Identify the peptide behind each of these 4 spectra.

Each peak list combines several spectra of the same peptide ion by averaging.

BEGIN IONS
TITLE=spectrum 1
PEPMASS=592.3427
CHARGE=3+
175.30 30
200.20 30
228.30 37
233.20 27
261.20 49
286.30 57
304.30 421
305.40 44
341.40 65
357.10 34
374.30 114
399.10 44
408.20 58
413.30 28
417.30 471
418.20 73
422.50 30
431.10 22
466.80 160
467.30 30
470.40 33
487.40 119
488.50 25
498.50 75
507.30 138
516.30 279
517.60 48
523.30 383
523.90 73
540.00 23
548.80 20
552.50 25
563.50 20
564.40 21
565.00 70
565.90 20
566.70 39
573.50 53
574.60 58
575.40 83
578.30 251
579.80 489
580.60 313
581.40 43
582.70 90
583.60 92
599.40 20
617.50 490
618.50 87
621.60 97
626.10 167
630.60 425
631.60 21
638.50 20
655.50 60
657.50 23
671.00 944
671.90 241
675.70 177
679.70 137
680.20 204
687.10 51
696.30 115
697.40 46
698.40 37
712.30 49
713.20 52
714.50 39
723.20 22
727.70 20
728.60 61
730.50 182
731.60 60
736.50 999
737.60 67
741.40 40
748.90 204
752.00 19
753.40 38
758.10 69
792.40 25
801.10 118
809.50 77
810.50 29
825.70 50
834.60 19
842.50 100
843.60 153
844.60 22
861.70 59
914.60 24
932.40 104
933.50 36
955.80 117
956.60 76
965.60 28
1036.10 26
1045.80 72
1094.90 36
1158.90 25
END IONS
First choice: M[Oxidation]IFVPGSIALLTVLER
Probability correct: 99%
Modified residues: oxidation on M1
Formula: C82H139N19O22S
Calculated monoisotopic mass: 1774.0063 Da
Species: Rattus norvegicus
Matched peaks: 175.30 = y1 | 233.20 = a2 | 261.20 = b2 | 304.30 = y2 | 408.20 = b3 | 417.30 = y3 | 418.20 = y3 isotope | 466.80 = b9²⁺ | 507.30 = b4 | 516.30 = y4 | 523.30 = b10²⁺ | 579.80 = b11²⁺ | 599.40 = y5-H2O | 617.50 = y5 | 618.50 = y5 isotope | 621.60 = b12-H2O²⁺ | 626.10 = y12-H2O²⁺ | 630.60 = b12²⁺ | 671.00 = b13-H2O²⁺ | 675.70 = y13-H2O²⁺ | 680.20 = b13²⁺ | 730.50 = y6 | 731.60 = y6 isotope | 736.50 = b14²⁺ | 758.10 = y14²⁺ | 801.10 = b15²⁺ | 843.60 = y7 | 844.60 = y7 isotope | 914.60 = y8 | 932.40 = b9 | 933.50 = b9 isotope

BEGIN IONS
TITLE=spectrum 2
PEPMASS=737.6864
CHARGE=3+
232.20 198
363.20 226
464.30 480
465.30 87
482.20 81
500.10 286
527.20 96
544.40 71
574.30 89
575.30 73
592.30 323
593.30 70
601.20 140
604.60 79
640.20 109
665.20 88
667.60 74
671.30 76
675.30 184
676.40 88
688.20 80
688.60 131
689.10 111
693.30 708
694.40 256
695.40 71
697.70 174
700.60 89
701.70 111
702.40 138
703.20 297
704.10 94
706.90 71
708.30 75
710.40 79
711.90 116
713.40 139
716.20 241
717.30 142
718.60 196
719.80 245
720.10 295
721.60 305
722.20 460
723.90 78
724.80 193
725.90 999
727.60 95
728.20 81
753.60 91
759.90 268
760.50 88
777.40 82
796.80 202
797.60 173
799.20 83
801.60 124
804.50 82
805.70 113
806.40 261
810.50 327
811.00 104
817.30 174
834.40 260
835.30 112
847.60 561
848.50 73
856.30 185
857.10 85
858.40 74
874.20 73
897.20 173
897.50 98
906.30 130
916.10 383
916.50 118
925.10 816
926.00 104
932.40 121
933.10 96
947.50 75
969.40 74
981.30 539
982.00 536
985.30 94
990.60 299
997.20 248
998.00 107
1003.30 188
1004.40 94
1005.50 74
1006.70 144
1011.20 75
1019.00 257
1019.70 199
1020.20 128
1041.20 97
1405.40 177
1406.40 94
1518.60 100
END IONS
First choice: LSEAVTSESVSDEAITQTMGR
Probability correct: 99%
Modified residues: none
Formula: C89H151N25O38S
Calculated monoisotopic mass: 2210.0373 Da
Species: Rattus norvegicus
Matched peaks: 232.20 = y2 | 363.20 = y3 | 464.30 = y4 | 465.30 = y4 isotope | 574.30 = y5-H2O | 592.30 = y5 | 593.30 = y5 isotope | 604.60 = y11²⁺ | 671.30 = b7-NH3 | 675.30 = y6-H2O | 676.40 = y6-H2O isotope | 693.30 = y6 | 694.40 = y6 isotope | 697.70 = y13²⁺ | 759.90 = b15²⁺ | 801.60 = b16-H2O²⁺ | 806.40 = y7 | 810.50 = b16²⁺ | 817.30 = b8 | 847.60 = y16-H2O²⁺ | 856.30 = y16²⁺ | 916.10 = b18-H2O²⁺ | 925.10 = b18²⁺ | 990.60 = b19²⁺ | 1019.00 = b20²⁺

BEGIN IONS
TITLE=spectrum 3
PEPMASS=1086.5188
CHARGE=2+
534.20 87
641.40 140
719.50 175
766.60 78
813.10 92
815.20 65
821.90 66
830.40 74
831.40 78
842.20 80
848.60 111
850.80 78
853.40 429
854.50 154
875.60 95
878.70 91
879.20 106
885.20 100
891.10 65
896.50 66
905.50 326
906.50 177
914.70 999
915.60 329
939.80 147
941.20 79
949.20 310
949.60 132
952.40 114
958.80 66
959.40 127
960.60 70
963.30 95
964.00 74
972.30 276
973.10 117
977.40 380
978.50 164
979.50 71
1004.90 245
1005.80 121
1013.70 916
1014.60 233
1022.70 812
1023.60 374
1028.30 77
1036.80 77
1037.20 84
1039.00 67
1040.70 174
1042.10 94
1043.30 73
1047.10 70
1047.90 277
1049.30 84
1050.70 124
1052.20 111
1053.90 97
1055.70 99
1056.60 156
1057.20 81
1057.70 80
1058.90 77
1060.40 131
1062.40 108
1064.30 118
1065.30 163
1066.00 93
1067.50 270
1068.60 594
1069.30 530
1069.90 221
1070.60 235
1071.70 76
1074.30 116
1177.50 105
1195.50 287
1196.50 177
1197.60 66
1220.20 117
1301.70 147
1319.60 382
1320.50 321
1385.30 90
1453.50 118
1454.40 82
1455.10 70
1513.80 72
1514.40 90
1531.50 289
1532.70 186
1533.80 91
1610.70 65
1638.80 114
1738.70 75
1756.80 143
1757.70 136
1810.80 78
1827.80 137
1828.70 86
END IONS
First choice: KTDAPQPDVKDEEGKEEEK
Probability correct: 99%
Modified residues: none
Formula: C90H146N24O38
Calculated monoisotopic mass: 2171.0230 Da
Species: Rattus norvegicus
Matched peaks: 534.20 = y4 | 641.40 = b6 | 766.60 = y13²⁺ | 831.40 = y7-NH3 | 853.40 = b8 | 854.50 = b8 isotope | 905.50 = y16-H2O²⁺ | 914.70 = y16²⁺ | 949.20 = b17²⁺ | 952.40 = b9 | 959.40 = y8-H2O | 960.60 = y8-H2O isotope | 977.40 = y8 | 978.50 = y8 isotope | 1013.70 = b18²⁺ or y18-H2O²⁺ | 1022.70 = y18²⁺ | 1177.50 = b11-H2O | 1195.50 = b11 | 1196.50 = b11 isotope | 1319.60 = y11 | 1320.50 = y11 isotope | 1453.50 = b13 | 1454.40 = b13 isotope | 1513.80 = y13-H2O | 1610.70 = a15 | 1638.80 = b15 | 1738.70 = y15-H2O | 1756.80 = y15 | 1757.70 = y15 isotope | 1810.80 = y16-NH3 | 1827.80 = y16 | 1828.70 = y16 isotope

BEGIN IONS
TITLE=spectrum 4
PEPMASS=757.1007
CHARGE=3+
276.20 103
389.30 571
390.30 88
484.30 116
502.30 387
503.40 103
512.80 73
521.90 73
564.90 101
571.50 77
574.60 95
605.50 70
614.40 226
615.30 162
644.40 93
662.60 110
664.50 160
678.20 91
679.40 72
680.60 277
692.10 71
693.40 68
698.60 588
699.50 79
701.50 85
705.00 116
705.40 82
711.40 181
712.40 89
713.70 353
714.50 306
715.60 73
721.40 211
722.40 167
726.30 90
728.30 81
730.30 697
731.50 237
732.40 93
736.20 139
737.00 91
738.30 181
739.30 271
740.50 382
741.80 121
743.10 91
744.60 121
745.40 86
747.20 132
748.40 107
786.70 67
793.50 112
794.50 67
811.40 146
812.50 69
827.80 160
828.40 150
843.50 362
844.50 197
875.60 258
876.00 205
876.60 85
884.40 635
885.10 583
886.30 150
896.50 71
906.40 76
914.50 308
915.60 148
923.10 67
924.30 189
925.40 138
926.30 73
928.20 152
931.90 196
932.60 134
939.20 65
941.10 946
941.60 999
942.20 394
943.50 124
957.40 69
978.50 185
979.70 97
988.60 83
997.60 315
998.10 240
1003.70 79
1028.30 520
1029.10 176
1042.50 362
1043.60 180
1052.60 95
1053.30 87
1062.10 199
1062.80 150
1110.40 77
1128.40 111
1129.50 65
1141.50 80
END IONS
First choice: LTVTSPVLMWVQALDLILEK
Probability correct: 99%
Modified residues: none
Formula: C106H177N23O29S
Calculated monoisotopic mass: 2268.2803 Da
Species: Rattus norvegicus
Matched peaks: 276.20 = y2 | 389.30 = y3 | 390.30 = y3 isotope | 484.30 = b5-H2O or y4-H2O | 502.30 = y4 or b5 | 521.90 = y9²⁺ | 564.90 = b10²⁺ | 571.50 = y10²⁺ | 605.50 = b11-H2O²⁺ | 614.40 = b11²⁺ | 664.50 = y11²⁺ | 698.60 = b7 | 699.50 = b7 isotope | 713.70 = b13²⁺ | 730.30 = y6 | 786.70 = y13²⁺ | 793.50 = b8-H2O | 794.50 = b8-H2O isotope | 811.40 = b8 | 812.50 = b8 isotope | 843.50 = y7 | 844.50 = y7 isotope | 875.60 = b16-H2O²⁺ or y15-H2O²⁺ | 884.40 = y15²⁺ or b16²⁺ | 896.50 = y8-H2O | 914.50 = y8 | 915.60 = y8 isotope | 928.20 = y16²⁺ | 941.10 = b17²⁺ | 978.50 = y17²⁺ | 997.60 = b18²⁺ | 1028.30 = y18²⁺ | 1042.50 = y9 | 1043.60 = y9 isotope | 1062.10 = b19²⁺

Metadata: Species: Rattus norvegicus. Peptide fragmentation: CID. The fragment scans are low resolution (about ±0.5 m/z).